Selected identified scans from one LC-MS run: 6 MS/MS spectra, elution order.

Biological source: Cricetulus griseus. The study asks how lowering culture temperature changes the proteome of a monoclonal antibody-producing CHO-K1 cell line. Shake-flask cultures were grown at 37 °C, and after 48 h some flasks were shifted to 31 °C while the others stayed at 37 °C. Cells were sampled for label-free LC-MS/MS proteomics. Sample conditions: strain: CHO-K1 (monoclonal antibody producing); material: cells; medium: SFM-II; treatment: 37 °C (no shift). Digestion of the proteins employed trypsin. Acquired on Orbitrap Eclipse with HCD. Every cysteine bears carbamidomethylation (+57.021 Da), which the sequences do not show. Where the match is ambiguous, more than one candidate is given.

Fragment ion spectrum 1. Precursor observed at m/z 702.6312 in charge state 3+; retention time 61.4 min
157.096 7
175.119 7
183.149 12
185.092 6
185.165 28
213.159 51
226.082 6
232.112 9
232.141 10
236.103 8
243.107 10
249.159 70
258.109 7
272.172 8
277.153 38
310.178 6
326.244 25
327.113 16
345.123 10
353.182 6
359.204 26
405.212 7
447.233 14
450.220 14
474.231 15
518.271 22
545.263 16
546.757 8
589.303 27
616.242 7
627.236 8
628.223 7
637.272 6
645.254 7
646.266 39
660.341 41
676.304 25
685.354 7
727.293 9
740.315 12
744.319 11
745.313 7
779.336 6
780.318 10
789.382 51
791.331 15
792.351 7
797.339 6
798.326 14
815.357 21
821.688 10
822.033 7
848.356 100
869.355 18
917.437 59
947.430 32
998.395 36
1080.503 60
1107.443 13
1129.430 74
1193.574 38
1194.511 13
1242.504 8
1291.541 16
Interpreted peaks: 175.119 y(1) +R, 272.172 y(2) +P, 359.204 y(3) +S, 474.231 y(4) +D, 545.263 y(5) +A, 676.304 y(6) +M, 791.331 y(7) +D, 848.356 y(8) +G, 947.430 y(9) +V, 1107.443 y(10) +C, 1194.511 y(11) +S, 1291.541 y(12) +P, 646.266 y(12)++, 243.107 b(2) +NQ, 645.254 b(6), 744.319 b(7) +V, 815.357 b(8) +A, 637.272 y(12)-H2O++, 226.082 b(2)-NH3, 627.236 b(6)-H2O, 628.223 b(6)-NH3, 727.293 b(7)-NH3, 797.339 b(8)-H2O, 798.326 b(8)-NH3, 327.113 PSC-H2O internal, 345.123 PSC internal, 616.242 PSCVGD internal
Proposed peptide: NQEGSEVAPSCVGDMADSPR
Probability correct: 0.99
Intensity explained: 36%; Bonds covered: 15 of 19; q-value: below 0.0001; Residues the ladder does not order: N1-Q2, E3-E6
Apparently also in the isolation window: LVLYQEAAATNGR, 2+, precursor 703.37. Ions: 213.159 b(2), 232.141 y(2), 326.244 b(3), 447.233 y(4), 518.271 y(5), 589.303 y(6), 660.341 y(7), 789.382 y(8), 917.437 y(9), 1080.503 y(10)

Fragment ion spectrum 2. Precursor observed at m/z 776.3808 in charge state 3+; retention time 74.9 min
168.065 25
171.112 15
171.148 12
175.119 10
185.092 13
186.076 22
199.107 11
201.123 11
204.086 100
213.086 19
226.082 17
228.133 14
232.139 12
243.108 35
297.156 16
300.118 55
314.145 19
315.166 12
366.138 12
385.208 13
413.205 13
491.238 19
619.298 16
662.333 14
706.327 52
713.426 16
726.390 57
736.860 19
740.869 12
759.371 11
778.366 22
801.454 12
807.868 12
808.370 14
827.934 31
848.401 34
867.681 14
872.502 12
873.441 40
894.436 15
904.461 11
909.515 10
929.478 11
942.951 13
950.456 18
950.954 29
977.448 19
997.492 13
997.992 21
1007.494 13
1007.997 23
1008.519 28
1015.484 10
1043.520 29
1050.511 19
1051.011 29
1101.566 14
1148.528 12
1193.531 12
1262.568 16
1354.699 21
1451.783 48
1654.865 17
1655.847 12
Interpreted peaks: 175.119 y(1) +R, 232.139 y(2) +G, 491.238 y(4) +MQ, 619.298 y(5) +Q, 706.327 y(6) +S, 848.401 y(8) +AA, 977.448 y(9) +E, 1193.531 y(11) +SE, 807.868 y(15)++, 950.456 y(18)++ +SVV, 1050.511 y(20)++ +SI, 228.133 b(3) +AGV, 315.166 b(4) +S, 713.426 b(8), 759.371 y(7)-H2O, 997.992 y(19)-H2O++, 297.156 b(4)-H2O, 808.370 y(15)++ 13C, 950.954 y(18)++ 13C, 1051.011 y(20)++ 13C
Proposed peptide: AGVSISVVHGNLSEEAASQMQGR
Probability correct: 0.99
Intensity explained: 29%; Bonds covered: 12 of 22; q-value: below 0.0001; Residues the ladder does not order: A1-V3, S6-V8, H9-L12, S13-E14, M20-Q21

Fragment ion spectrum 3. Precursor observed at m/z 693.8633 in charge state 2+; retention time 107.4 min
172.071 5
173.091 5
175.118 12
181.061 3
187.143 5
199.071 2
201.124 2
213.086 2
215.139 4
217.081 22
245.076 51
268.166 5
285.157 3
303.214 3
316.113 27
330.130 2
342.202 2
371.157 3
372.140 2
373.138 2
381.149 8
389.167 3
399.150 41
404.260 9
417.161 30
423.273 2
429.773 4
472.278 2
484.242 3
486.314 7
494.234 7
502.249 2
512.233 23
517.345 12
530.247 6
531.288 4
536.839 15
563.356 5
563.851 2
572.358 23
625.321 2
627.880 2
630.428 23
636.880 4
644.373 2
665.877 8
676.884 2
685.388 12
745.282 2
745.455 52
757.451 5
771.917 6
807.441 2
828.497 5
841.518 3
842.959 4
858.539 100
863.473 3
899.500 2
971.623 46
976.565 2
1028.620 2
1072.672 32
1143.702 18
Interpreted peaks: 175.118 y(1) +R, 531.288 y(5), 644.373 y(6) +L, 757.451 y(7) +L, 828.497 y(8) +A, 1028.620 y(10) +SL
Proposed peptide: GDADSLALLGDALR
Probability correct: 0.90
Intensity explained: 4%; Bonds covered: 6 of 13; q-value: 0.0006; Residues the ladder does not order: G1-D4, S5-L6, G10-L13

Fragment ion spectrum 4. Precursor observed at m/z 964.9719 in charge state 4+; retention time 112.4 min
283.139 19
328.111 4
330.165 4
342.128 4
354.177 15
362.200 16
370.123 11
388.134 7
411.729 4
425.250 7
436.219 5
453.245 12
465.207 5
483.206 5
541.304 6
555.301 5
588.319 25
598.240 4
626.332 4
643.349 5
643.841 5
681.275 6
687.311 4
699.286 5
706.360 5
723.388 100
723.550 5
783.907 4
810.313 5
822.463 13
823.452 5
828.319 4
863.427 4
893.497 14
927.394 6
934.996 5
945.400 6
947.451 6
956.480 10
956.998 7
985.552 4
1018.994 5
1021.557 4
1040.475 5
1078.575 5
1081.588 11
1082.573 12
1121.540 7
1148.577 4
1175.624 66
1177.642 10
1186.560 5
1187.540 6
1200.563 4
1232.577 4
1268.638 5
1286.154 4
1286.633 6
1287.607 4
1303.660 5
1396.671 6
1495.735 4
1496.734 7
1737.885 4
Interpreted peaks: 555.301 y(5), 626.332 y(6) +A, 723.388 y(7) +P, 362.200 y(7)++, 822.463 y(8) +V, 411.729 y(8)++, 893.497 y(9) +A, 1021.557 y(10) +Q, 1078.575 y(11) +G, 1175.624 y(12) +P, 588.319 y(12)++, 823.452 y(16)++, 1148.577 y(21)++, 1286.154 y(23)++ +FQ, 388.134 b(3) +EEE, 945.400 b(8), 1187.540 b(10) +LE, 706.360 y(7)-NH3, 643.349 y(13)-H2O++, 643.841 y(13)-NH3++, 370.123 b(3)-H2O, 483.206 b(4)-H2O, 598.240 b(5)-H2O, 699.286 b(6)-H2O, 828.319 b(7)-H2O, 927.394 b(8)-H2O, 1040.475 b(9)-H2O, 283.139 QPG internal, 330.165 LDT internal, 354.177 PGQA internal, 453.245 PGQAV internal, 465.207 PTHE internal
Proposed peptide: EEELDTEVLEVFQPTHEWQTLQPGQAVPAGSHVR
Probability correct: 0.90
Intensity explained: 69%; Bonds covered: 14 of 33; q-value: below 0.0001; Residues the ladder does not order: L4-V8, L9-E10, F12-Q13, P14-W18, Q19-Q22, G30-R34

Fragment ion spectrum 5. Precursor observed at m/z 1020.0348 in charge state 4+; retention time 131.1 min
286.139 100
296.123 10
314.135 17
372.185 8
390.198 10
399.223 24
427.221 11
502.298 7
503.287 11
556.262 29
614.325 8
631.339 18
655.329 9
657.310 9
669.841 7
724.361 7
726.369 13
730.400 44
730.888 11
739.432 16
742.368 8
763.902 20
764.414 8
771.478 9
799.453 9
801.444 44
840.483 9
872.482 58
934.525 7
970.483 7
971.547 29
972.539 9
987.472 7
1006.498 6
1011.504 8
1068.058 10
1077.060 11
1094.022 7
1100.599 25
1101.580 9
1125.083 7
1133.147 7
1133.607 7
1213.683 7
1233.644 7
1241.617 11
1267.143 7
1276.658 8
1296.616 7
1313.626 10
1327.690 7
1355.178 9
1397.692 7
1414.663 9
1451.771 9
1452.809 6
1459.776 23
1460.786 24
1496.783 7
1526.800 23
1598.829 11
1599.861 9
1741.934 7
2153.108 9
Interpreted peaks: 390.198 y(3) +ENK, 503.287 y(4) +I, 631.339 y(5) +Q, 730.400 y(6) +V, 801.444 y(7) +A, 872.482 y(8) +A, 971.547 y(9) +V, 1100.599 y(10) +E, 1213.683 y(11) +L, 1526.800 y(14) +PSE, 763.902 y(14)++, 286.139 b(3) +DAV, 399.223 b(4) +L, 372.185 y(3)-H2O, 1267.143 b(24)-H2O++, 296.123 PSE-H2O internal, 314.135 PSE internal, 427.221 LPSE internal, 556.262 PSELE internal, 655.329 PSELEV internal, 657.310 PSETEL internal
Proposed peptide: DAVLPSETELTLDNNVTPAKDITLPSELEVAAVQIENK
Probability correct: 0.90
Intensity explained: 56%; Bonds covered: 12 of 37; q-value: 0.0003; Residues the ladder does not order: D1-V3, P5-L24, P25-E27, E36-K38
Apparently also in the isolation window: KLDVTIEPSEEPLFPADELYGIVGANLK, 3+, precursor 1019.87. Ions: 502.298 y(5), 799.453 b(7), 1241.617 b(11), 1459.776 y(14), 1598.829 b(14)

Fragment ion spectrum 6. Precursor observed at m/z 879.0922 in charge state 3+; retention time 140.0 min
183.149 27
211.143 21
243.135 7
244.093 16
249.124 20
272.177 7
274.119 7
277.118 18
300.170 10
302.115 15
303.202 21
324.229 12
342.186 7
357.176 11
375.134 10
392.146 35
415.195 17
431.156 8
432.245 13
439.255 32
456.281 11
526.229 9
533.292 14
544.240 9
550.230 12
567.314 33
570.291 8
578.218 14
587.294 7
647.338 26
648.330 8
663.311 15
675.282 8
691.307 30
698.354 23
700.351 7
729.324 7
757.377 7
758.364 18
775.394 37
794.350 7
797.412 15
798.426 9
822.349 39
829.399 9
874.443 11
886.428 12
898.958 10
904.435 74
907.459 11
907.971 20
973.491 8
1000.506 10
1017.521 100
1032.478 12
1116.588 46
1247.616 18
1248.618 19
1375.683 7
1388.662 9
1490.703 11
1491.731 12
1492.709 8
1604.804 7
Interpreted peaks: 303.202 y(3) +GVK, 432.245 y(4) +E, 533.292 y(5) +T, 647.338 y(6) +N, 775.394 y(7) +Q, 904.435 y(8) +E, 1017.521 y(9) +L, 1116.588 y(10) +V, 1247.616 y(11) +M, 1375.683 y(12) +Q, 1490.703 y(13) +D, 907.459 y(16)++ +PIL, 277.118 b(2) +FE, 392.146 b(3) +D, 578.218 b(4) +W, 691.307 b(5) +L, 822.349 b(6) +M, 1032.478 b(8) +PI, 1388.662 b(11) +LDQ, 757.377 y(7)-H2O, 758.364 y(7)-NH3, 886.428 y(8)-H2O, 1000.506 y(9)-NH3, 898.958 y(16)-NH3++, 249.124 a(2), 550.230 a(4), 663.311 a(5), 794.350 a(6), 183.149 PI-CO internal, 211.143 PI internal, 243.135 LE internal, 244.093 DQ internal, 272.177 WL-CO internal, 274.119 DW-CO internal, 300.170 WL internal, 302.115 DW internal, 324.229 PIL internal, 342.186 LMP internal, 357.176 LDQ internal, 375.134 DQM internal, 415.195 DWL internal, 431.156 EDW internal, 439.255 PILD internal, 544.240 EDWL internal, 567.314 PILDQ internal, 698.354 PILDQM internal, 1248.618 y(11) 13C
Proposed peptide: FEDWLMPILDQMVLEQNTEGVK
Probability correct: 0.99
Intensity explained: 85%; Bonds covered: 17 of 21; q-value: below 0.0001; Residues the ladder does not order: F1-E2, P7-I8, G20-K22